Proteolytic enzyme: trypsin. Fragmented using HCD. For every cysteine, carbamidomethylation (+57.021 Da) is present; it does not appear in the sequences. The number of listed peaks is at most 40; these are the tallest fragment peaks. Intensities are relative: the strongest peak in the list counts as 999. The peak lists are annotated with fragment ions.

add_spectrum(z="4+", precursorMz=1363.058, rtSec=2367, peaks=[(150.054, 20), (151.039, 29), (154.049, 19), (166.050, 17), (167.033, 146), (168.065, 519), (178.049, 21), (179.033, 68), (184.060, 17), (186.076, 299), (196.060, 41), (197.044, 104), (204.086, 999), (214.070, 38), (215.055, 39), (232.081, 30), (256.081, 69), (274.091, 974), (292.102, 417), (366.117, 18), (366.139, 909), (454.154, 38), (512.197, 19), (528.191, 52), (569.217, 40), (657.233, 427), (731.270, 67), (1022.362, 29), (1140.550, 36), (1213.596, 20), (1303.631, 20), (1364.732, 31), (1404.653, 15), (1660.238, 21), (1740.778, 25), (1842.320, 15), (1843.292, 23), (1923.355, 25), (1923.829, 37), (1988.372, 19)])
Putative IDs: no peptide assigned
Measured neutral mass: 5448.203 Da